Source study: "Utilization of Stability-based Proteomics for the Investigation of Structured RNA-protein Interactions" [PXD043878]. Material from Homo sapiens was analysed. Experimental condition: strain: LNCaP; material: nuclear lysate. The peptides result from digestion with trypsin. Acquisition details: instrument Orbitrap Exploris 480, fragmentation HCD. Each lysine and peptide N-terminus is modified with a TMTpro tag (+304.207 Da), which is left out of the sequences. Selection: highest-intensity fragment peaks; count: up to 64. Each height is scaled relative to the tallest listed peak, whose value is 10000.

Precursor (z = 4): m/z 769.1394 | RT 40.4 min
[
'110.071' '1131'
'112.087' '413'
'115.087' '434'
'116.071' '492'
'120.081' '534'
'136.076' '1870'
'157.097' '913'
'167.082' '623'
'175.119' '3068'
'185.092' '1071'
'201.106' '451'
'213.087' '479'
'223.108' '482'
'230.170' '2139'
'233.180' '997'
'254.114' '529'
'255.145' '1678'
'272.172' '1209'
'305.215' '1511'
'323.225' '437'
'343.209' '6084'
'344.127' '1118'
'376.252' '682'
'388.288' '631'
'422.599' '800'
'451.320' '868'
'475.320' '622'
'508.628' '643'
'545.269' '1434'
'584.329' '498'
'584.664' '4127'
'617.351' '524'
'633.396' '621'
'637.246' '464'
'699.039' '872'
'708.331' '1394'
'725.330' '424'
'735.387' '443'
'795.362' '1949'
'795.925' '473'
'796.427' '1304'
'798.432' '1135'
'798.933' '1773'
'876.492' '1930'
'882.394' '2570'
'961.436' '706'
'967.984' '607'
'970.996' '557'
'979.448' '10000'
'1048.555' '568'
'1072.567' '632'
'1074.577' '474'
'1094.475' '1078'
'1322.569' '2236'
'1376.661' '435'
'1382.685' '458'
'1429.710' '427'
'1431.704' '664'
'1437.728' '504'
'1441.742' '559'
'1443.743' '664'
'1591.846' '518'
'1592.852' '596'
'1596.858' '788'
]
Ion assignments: 175.119 -> y1; 272.172 -> y2; 343.209 -> y3; 545.269 -> y5; 708.331 -> y6; 795.362 -> y7; 882.394 -> y8; 979.448 -> y9; 1094.475 -> y10; 1322.569 -> y12; 376.252 -> b1; 475.320 -> b2; 633.396 -> b6++; 422.599 -> b6+++; 508.628 -> b8+++; 876.492 -> b10++; 584.664 -> b10+++; 699.039 -> b13+++; 255.145 -> y2-NH3; 961.436 -> y9-H2O; 157.097 -> internal-PS-CO; 167.082 -> internal-PS-H2O; 185.092 -> internal-PS; 213.087 -> internal-DP; 344.127 -> internal-DPM; 637.246 -> internal-PSSYSD; 112.087 -> immonium R-NH3; 136.076 -> immonium Y; 305.215 -> intact tag
Call: AVSRKDEELDPMDPSSYSDAPR
Estimated confidence: 99%
Alternative assignments: nothing close
Modified residues: only the fixed ones
Elemental formula: C118[13C]14H211N31[15N]4O46S
Calculated monoisotopic mass: 3072.5319 Da
Matched intensity: 68%
Cleavages seen: 14 of 21
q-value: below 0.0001
Taxon: Homo sapiens
Order not fixed by the main ion series: S3-D6, L9-D10, P11-M12, S18-D19